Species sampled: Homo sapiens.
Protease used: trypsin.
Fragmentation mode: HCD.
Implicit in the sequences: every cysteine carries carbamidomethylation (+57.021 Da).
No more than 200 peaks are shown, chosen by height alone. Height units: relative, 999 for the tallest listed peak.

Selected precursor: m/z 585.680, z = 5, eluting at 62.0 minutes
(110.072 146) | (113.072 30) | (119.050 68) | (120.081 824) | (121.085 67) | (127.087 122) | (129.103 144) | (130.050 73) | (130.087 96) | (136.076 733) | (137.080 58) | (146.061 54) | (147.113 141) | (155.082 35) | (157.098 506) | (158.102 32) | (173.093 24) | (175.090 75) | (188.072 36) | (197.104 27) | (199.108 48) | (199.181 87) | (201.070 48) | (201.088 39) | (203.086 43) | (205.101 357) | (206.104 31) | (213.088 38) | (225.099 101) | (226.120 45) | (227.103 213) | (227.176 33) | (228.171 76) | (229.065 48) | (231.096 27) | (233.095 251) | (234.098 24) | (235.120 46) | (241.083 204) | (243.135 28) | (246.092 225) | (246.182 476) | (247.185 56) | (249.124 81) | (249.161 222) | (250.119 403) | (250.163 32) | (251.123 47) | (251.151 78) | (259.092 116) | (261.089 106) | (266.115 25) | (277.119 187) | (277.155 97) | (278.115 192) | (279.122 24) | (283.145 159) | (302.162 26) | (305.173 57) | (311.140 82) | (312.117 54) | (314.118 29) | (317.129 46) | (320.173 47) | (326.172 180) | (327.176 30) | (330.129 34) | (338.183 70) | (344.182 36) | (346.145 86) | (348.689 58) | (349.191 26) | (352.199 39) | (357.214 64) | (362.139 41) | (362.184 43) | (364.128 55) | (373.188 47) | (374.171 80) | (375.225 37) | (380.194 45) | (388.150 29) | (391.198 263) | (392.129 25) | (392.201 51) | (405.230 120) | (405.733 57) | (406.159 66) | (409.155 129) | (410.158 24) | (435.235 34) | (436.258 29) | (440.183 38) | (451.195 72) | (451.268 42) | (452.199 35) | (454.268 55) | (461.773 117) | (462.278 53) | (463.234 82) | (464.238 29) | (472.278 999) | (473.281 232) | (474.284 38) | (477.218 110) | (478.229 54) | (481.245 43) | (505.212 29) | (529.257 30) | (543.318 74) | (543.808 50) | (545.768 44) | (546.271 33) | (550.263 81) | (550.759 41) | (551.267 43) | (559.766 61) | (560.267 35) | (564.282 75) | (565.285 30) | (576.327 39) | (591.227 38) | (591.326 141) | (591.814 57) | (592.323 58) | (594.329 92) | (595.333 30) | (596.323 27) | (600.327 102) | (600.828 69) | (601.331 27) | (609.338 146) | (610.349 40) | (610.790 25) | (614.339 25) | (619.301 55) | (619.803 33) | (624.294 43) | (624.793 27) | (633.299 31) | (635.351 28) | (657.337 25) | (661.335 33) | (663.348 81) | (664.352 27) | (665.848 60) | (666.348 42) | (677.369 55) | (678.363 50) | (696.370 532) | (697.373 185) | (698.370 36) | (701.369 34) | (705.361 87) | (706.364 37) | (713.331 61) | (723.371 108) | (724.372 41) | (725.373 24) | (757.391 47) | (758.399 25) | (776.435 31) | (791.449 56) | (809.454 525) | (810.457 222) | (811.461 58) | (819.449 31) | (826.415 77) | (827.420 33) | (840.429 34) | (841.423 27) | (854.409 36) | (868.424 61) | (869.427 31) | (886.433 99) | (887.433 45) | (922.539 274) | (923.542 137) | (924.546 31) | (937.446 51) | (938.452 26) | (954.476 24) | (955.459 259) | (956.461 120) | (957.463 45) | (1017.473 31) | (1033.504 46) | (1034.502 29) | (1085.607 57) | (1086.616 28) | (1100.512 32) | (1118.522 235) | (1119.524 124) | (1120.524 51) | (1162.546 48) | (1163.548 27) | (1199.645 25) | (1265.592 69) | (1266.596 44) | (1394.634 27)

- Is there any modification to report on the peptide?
  No modification to report.

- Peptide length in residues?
  Number of residues: 24.

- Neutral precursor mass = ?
  Multiplying (m/z − 1.00728) by 5 gives a neutral mass of 2923.364 Da.

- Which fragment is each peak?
  110.07 imm H, 120.08 imm F, 121.09 imm F+i, 129.10 y1-18, 130.09 y1-17, 136.08 imm Y, 137.08 imm Y+i, 147.11 y1, 173.09 EA-28 internal, 175.09 AM-28 internal, 197.10 SH-28 internal, 199.11 PE-28 internal, 199.18 LL-28 internal, 201.09 EA internal, 203.09 AM internal, 205.10 a2, 206.10 a2+i, 213.09 ET-18 internal, 225.10 SH internal, 227.10 PE internal, 227.18 LL internal, 228.17 y2-18, 231.10 ET internal, 233.10 b2, 234.10 b2+i, 235.12 HP internal, 241.08 EE-18 internal, 243.14 LE internal, 246.09 MN internal, 246.18 y2, 247.19 y2+i, 249.12 FE-28 internal, 249.16 YL-28 internal, 250.12 NY-28 internal, 250.16 YL-28 internal+i, 251.12 NY-28 internal+i, 251.15 LH internal, 259.09 EE internal, 261.09 ME internal, 277.12 FE internal, 277.16 YL internal, 278.12 NY internal, 283.15 YF-28 internal, 305.17 y5(2+), 311.14 YF internal, 317.13 AMN internal, 320.17 LSH-18 internal, 326.17 PEV internal, 327.18 PEV internal+i, 330.13 EEA internal, 338.18 LSH internal, 344.18 ETL internal, 348.69 y6(2+), 349.19 y6(2+)+i, 352.20 TLH internal, 357.21 y3-18, 362.14 b3, 362.18 HLE-18 internal, 375.23 y3, 380.19 HLE internal, 388.15 FEE-18 internal, 391.20 NYL internal, 392.20 NYL internal+i, 405.23 y7(2+), 405.73 y7(2+)+i, 406.16 FEE internal, 409.16 MNY internal, 410.16 MNY internal+i, 435.24 LSHP internal, 440.18 EYF internal, 451.20 SHPE internal, 451.27 LLSH internal, 452.20 SHPE internal+i, 454.27 y4-18, 461.77 y8(2+), 462.28 y8(2+)+i, 463.23 HPEV internal, 464.24 HPEV internal+i, 472.28 y4, 473.28 y4+i, 474.28 y4+2i, 478.23 b8(2+), 481.25 ETLH internal, 559.77 b9(2+), 560.27 b9(2+)+i, 591.33 y5-18, 591.81 y10-17(2+), 600.33 y10(2+), 600.83 y10(2+)+i, 601.33 y10(2+)+2i, 609.34 y5, 624.29 b10-18(2+), 624.79 b10-18(2+)+i, 633.30 b10(2+), 657.34 y11-17(2+), 665.85 y11(2+), 666.35 y11(2+)+i, 678.36 y6-18, 696.37 y6, 697.37 y6+i, 701.37 y12(2+), 713.33 b6, 791.45 y7-18, 809.45 y7, 810.46 y7+i, 811.46 y7+2i, 826.42 b7, 827.42 b7+i, 922.54 y8, 923.54 y8+i, 924.55 y8+2i, 937.45 b8-18, 938.45 b8-18+i, 955.46 b8, 956.46 b8+i, 957.46 b8+2i, 1085.61 y9, 1086.62 y9+i, 1100.51 b9-18, 1118.52 b9, 1119.52 b9+i, 1120.52 b9+2i, 1199.65 y10, 1265.59 b10, 1266.60 b10+i, 1394.63 b11

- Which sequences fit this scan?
  1) TMETLHLEYFEEAMNYLLSHPEVK	0.90

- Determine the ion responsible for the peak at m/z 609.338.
  That's y5 at m/z 609.338, in other words the last 5 residues (HPEVK), charge 1+.

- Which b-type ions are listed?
  b2, b3, b6, b7, b8, b9, b10 and b11.